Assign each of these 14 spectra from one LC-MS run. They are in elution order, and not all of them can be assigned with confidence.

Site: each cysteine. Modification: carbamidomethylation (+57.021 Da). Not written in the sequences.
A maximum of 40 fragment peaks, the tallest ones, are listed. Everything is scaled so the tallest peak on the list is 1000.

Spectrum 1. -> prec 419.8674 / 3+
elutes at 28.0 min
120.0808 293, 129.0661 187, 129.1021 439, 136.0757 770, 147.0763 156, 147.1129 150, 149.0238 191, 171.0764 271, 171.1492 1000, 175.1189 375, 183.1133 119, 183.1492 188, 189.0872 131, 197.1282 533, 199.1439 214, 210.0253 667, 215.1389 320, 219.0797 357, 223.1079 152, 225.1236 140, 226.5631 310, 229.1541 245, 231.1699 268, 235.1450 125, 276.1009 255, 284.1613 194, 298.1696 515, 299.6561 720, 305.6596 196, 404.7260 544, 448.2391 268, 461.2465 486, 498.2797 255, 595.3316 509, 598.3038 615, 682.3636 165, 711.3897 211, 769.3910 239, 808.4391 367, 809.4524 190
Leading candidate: EIDMSSPSVHR
Certainty: firm, 99%
Modified residues: none
Matched intensity: 19%
Fragment matches: 298.17 (y5++) | 595.33 (y5) | 175.12 (y1) | 215.14 (a2) | 498.28 (y4) | 769.39 (y7) | 682.36 (y6) | 225.12 (b2-H2O)
Further peaks fit a co-eluting peptide: VVYSPLHGTGAR (3+, m/z 419.56): 199.14 (b2) | 461.25 (y5) | 598.30 (y6) | 711.39 (y7) | 808.44 (y8)

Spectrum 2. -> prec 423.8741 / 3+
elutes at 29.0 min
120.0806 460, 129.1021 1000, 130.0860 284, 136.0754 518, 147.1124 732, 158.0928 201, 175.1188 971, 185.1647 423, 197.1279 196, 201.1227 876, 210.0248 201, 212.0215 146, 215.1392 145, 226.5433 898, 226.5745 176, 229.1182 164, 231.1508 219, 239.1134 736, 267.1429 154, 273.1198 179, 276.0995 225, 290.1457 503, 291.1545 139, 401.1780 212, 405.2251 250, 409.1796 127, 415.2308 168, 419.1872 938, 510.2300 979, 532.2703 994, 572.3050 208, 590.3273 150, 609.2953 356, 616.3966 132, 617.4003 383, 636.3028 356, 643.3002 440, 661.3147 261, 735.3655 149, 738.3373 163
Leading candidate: THGVDVEIEDR
Certainty: firm, 99%
Modified residues: none
Matched intensity: 51%
Fragment matches: 532.27 (y4) | 510.23 (b5) | 175.12 (y1) | 419.19 (y3) | 201.12 (int VE-CO) | 239.11 (b2) | 290.15 (y2) | 643.30 (y5-H2O) | 609.30 (b6) | 661.31 (y5) | 401.18 (y3-H2O) | 158.09 (y1-NH3) | 273.12 (y2-NH3) | 229.12 (int VE) | 738.34 (b7) | 409.18 (int HGVD)

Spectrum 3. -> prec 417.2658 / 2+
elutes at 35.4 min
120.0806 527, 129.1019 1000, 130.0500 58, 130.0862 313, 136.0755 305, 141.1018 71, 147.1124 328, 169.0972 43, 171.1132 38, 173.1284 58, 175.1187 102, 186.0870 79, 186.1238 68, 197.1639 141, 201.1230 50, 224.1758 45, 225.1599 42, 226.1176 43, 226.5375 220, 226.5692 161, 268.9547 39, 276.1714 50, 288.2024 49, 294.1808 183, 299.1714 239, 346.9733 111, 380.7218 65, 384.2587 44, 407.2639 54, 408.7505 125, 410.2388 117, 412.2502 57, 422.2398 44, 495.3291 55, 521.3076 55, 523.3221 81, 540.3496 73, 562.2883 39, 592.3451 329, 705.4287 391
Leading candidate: KLANLFK
Certainty: firm, 99%
Modified residues: none
Matched intensity: 68%
Fragment matches: 129.10 (y1-H2O) | 120.08 (F immonium) | 705.43 (y6) | 592.35 (y5) | 147.11 (y1) | 130.09 (y1-NH3) | 299.17 (int LAN) | 294.18 (y2) | 408.75 (precursor-NH3++) | 410.24 (b4-NH3) | 523.32 (b5-NH3) | 186.09 (int AN) | 540.35 (b5) | 521.31 (y4) | 407.26 (y3) | 276.17 (y2-H2O) | 224.18 (b2-H2O) | 225.16 (b2-NH3)

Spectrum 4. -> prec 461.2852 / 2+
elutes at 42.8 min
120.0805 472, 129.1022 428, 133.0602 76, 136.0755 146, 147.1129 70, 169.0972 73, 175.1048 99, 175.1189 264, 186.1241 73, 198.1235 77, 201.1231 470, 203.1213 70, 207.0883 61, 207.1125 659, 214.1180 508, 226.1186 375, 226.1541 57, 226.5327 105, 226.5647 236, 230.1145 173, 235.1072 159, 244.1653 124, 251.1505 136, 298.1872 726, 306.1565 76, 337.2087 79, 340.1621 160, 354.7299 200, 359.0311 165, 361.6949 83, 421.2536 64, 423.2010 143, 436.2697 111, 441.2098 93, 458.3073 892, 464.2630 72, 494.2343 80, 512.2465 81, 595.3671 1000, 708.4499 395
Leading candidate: GGVLHGLLR
Certainty: firm, 98%
Modified residues: none
Matched intensity: 48%
Fragment matches: 595.37 (y5) | 458.31 (y4) | 298.19 (y5++) | 214.12 (b3) | 708.45 (y6) | 175.12 (y1) | 354.73 (y6++) | 251.15 (int LH) | 436.27 (a5) | 186.12 (a3) | 464.26 (b5) | 421.25 (int LHGL)

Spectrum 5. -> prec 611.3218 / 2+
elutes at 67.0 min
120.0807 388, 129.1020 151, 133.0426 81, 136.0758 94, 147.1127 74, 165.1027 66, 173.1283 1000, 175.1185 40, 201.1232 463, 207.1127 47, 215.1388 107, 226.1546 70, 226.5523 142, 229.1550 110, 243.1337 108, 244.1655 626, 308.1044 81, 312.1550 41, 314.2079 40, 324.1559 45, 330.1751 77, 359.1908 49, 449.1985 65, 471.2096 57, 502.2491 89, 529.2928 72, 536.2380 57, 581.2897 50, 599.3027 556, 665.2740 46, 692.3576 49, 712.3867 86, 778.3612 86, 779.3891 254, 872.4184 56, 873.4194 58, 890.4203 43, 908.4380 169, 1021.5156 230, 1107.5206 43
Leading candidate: SILESYGLDPK
Certainty: firm, 99%
Modified residues: none
Matched intensity: 63%
Fragment matches: 173.13 (a2) | 244.17 (y2) | 201.12 (b2) | 779.39 (y7) | 1021.52 (y9) | 908.44 (y8) | 129.10 (y1-H2O) | 243.13 (int LE) | 215.14 (int LE-CO) | 136.08 (Y immonium) | 502.25 (y9-H2O++) | 147.11 (y1) | 529.29 (y5) | 226.15 (y2-H2O) | 449.20 (int YGLD) | 359.19 (y3) | 692.36 (y6) | 890.42 (y8-H2O) | 314.21 (b3)

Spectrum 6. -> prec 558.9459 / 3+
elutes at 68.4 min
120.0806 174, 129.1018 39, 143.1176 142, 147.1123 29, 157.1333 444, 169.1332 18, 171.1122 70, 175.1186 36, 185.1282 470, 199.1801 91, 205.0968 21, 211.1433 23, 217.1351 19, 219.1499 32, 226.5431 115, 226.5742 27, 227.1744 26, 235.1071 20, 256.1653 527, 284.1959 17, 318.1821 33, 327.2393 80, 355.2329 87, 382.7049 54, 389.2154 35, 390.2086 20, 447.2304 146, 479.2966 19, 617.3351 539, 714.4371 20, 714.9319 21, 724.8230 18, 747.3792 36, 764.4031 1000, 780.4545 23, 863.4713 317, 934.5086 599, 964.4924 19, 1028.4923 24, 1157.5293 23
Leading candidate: LLSGFECEIM(+15.99)GFKK
Certainty: good, 90%
Modified residues: oxidation on M10
Matched intensity: 8%
Fragment matches: 120.08 (F immonium) | 199.18 (a2) | 129.10 (y1-H2O) | 147.11 (y1) | 227.17 (b2) | 1028.49 (y8) | 1157.53 (y9) | 479.30 (y4) | 964.49 (y8-CH4SO) | 724.82 (y12++)
Further peaks fit a co-eluting peptide: AIAVFGLGNTR (2+, m/z 559.82): 175.12 (y1) | 185.13 (b2) | 256.17 (b3) | 355.23 (b4) | 390.21 (y3) | 447.23 (y4) | 617.34 (y6) | 764.40 (y7) | 863.47 (y8) | 934.51 (y9)

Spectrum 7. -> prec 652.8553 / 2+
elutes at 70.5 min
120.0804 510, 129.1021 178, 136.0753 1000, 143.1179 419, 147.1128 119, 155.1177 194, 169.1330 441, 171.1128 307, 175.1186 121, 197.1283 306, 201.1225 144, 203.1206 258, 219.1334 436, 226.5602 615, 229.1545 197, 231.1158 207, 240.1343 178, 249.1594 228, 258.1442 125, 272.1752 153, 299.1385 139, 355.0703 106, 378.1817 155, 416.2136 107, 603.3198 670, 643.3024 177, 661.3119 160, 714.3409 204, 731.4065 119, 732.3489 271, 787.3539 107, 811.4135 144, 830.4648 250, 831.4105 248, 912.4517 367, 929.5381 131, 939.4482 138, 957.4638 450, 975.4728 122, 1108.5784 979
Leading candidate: VPPVTFTGSIMR
Certainty: good, 90%
Modified residues: none
Matched intensity: 34%
Fragment matches: 1108.58 (y10) | 603.32 (y11++) | 120.08 (F immonium) | 169.13 (a2) | 912.45 (y8) | 197.13 (b2) | 240.13 (int GSI-H2O) | 811.41 (y7) | 258.14 (int GSI) | 175.12 (y1)

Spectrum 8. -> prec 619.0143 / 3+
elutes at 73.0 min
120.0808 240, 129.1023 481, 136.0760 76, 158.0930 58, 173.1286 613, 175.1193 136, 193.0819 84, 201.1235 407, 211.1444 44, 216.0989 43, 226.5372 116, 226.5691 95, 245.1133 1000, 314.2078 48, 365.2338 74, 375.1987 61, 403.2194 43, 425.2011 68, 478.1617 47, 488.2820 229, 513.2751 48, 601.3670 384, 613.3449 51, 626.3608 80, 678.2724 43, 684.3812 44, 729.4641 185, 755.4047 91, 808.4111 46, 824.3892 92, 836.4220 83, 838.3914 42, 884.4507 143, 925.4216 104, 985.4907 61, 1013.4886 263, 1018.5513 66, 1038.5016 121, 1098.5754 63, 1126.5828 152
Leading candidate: NRELLEEELKIIAER
Certainty: firm, 99%
Modified residues: none
Matched intensity: 35%
Fragment matches: 601.37 (y5) | 1013.49 (b8) | 488.28 (y4) | 729.46 (y6) | 1126.58 (b9) | 884.45 (b7) | 175.12 (y1) | 755.40 (b6) | 626.36 (b5) | 365.23 (y6++) | 1098.58 (a9) | 985.49 (a8) | 375.20 (y3) | 158.09 (y1-NH3) | 613.34 (precursor-NH3+++) | 513.28 (b4) | 684.38 (b11++)

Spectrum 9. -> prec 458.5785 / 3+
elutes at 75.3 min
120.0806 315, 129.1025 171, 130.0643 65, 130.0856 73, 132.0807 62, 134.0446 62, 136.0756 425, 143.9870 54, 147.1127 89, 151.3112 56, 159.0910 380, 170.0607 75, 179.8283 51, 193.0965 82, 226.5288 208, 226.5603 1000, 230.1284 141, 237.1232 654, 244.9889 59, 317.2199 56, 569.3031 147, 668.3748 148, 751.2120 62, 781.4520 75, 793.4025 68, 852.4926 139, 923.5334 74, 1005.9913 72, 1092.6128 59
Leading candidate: TYWAALVHDIGK
Certainty: firm, 99%
Modified residues: none
Matched intensity: 49%
Fragment matches: 237.12 (a2) | 136.08 (Y immonium) | 159.09 (W immonium) | 129.10 (y1-H2O) | 668.37 (y6) | 569.30 (y5) | 852.49 (y8) | 147.11 (y1) | 781.45 (y7) | 923.53 (y9) | 130.09 (y1-NH3) | 317.22 (y3)

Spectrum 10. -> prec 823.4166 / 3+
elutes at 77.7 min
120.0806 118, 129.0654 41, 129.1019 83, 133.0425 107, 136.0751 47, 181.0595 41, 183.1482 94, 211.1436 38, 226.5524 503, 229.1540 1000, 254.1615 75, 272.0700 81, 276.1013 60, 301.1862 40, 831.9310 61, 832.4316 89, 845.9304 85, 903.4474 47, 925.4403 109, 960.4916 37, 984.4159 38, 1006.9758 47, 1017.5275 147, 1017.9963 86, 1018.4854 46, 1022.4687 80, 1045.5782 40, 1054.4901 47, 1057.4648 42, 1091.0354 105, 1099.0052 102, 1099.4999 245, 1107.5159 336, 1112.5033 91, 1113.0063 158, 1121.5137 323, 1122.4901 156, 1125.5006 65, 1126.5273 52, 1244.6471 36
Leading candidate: NALEETKVPYVVAEGEGAFYGPK
Certainty: tentative, 60%
Fragment matches: 1107.52 (y11-H2O) | 120.08 (F immonium) | 925.44 (y9) | 129.10 (y1-H2O) | 136.08 (Y immonium) | 1054.49 (y10) | 301.19 (y3) | 1244.65 (b11)

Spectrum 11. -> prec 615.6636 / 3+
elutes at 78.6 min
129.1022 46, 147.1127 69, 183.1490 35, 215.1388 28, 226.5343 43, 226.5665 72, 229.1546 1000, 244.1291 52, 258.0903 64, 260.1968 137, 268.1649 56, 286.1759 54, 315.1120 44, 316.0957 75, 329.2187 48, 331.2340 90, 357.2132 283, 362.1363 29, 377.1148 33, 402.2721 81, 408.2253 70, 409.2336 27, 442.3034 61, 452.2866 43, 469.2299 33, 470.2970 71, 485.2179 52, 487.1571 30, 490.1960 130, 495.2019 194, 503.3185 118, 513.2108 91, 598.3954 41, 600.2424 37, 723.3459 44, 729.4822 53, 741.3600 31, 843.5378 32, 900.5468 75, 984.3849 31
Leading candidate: HAISTIQPAQYIMLMK
Certainty: tentative, 60%
Fragment matches: 147.11 (y1) | 129.10 (y1-H2O)

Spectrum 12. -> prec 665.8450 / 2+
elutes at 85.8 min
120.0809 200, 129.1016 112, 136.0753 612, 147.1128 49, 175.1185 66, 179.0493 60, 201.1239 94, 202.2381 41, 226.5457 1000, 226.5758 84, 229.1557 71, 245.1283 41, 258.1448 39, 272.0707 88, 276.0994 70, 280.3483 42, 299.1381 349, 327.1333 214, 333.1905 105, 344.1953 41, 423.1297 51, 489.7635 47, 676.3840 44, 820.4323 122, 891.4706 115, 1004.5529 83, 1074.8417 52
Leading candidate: YYLAGSPFVWK
Certainty: firm, 99%
Modified residues: none
Matched intensity: 54%
Fragment matches: 136.08 (Y immonium) | 299.14 (a2) | 327.13 (b2) | 120.08 (F immonium) | 820.43 (y7) | 891.47 (y8) | 129.10 (y1-H2O) | 333.19 (y2) | 1004.55 (y9) | 147.11 (y1) | 676.38 (y5) | 344.20 (int PFV) | 245.13 (int PF)

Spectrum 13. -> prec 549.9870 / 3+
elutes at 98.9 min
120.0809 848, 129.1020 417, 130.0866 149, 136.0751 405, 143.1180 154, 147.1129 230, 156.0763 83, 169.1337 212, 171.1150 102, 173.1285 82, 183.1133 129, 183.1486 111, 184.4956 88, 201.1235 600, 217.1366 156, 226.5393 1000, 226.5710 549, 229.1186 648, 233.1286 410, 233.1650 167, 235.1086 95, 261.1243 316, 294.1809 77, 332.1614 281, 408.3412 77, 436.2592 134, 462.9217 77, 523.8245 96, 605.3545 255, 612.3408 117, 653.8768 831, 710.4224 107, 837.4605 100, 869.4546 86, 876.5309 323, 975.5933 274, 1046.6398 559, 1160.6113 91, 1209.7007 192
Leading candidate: IDLPYAVALRELFK
Certainty: firm, 99%
Modified residues: none
Matched intensity: 72%
Fragment matches: 120.08 (F immonium) | 653.88 (y11++) | 229.12 (b2) | 201.12 (a2) | 1046.64 (y9) | 129.10 (y1-H2O) | 233.13 (int PY-CO) | 136.08 (Y immonium) | 876.53 (y7) | 261.12 (int PY) | 332.16 (int PYA) | 975.59 (y8) | 605.35 (y10++) | 147.11 (y1) | 1209.70 (y10) | 143.12 (int AV-CO) | 130.09 (y1-NH3) | 436.26 (y11+++) | 612.34 (b11-H2O++) | 710.42 (y12++) | 171.12 (int AV) | 523.82 (y9++) | 235.11 (int YA) | 294.18 (y2)

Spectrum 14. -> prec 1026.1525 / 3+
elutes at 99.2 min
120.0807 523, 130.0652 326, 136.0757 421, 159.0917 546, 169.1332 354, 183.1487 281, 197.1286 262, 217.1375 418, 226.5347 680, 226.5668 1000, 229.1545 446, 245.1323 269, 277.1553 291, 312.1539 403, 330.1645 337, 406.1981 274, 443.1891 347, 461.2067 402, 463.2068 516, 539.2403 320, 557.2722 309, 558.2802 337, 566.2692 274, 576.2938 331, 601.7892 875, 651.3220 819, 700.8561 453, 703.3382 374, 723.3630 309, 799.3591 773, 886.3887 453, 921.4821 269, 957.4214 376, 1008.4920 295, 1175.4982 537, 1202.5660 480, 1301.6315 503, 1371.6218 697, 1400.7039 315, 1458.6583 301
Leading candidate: MIDTLFNGLAVEQWSPVSMASPYYNDK
Certainty: good, 90%
Modified residues: none
Matched intensity: 43%
Fragment matches: 799.36 (y6) | 1371.62 (y12) | 159.09 (W immonium) | 1175.50 (y10) | 120.08 (F immonium) | 886.39 (y7) | 136.08 (Y immonium) | 217.14 (a2) | 312.15 (int IDT-H2O) | 461.21 (b4) | 957.42 (y8) | 703.34 (b6-H2O) | 443.19 (b4-H2O) | 330.16 (int IDT) | 539.24 (y4) | 1458.66 (y13) | 245.13 (b2)

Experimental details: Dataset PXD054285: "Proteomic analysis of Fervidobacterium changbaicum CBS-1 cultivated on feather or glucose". The material is from Fervidobacterium changbaicum. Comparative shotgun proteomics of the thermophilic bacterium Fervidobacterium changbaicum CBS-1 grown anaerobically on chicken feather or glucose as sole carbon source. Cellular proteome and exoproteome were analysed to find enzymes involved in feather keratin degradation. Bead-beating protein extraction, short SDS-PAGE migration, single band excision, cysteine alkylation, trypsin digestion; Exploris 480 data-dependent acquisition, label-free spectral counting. Sample conditions: strain: CBS-1; genome: CP026721. Digestion: trypsin. The peptides were measured on Orbitrap Exploris 480.